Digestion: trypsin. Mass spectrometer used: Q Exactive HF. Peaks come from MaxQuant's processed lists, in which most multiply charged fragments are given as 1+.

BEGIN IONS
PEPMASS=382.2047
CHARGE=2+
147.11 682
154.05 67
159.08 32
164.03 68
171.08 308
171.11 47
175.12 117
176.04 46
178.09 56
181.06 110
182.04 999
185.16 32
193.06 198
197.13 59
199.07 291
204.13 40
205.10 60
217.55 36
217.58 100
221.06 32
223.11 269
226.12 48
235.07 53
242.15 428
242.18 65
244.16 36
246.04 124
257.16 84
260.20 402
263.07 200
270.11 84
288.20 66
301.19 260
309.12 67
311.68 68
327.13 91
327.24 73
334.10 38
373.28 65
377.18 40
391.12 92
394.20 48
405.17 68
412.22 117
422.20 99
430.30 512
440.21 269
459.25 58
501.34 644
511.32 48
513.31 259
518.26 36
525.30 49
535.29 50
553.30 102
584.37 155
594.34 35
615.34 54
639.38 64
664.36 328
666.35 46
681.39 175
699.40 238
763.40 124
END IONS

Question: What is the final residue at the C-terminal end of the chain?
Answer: Lysine, symbol K.

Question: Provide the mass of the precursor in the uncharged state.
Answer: The calculation (m/z − 1.00728) × 2 returns 762.395 Da.

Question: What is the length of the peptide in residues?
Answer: A total of 7 residues.

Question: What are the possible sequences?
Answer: DM[Oxidation]AGLLK, probability 0.99

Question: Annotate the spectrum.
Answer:
| m/z | ion |
|---|---|
| 147.11 | y(1) +K |
| 260.20 | y(2) +L |
| 373.28 | y(3) +L |
| 430.30 | y(4) +G |
| 501.34 | y(5) +A |
| 263.07 | b(2) +DM[Oxidation] |
| 334.10 | b(3) +A |
| 391.12 | b(4) +G |
| 242.18 | y(2)-H2O |
| 584.37 | y(6)-CH4SO |
| 199.07 | b(2)-CH4SO |
| 270.11 | b(3)-CH4SO |
| 327.13 | b(4)-CH4SO |
| 440.21 | b(5)-CH4SO |
| 553.30 | b(6)-CH4SO |
| 235.07 | a(2) |
| 763.40 | parent |
| 242.15 | int. AGL |

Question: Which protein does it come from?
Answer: Pyruvate carboxylase, mitochondrial (PC, P11498), residues 742 to 748.

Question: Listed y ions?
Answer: y1, y2, y3, y4 and y5.

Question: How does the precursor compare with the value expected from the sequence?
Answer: Theoretical m/z = 382.2046, thus error = +0.4 ppm.

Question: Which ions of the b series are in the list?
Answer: b2, b3 and b4.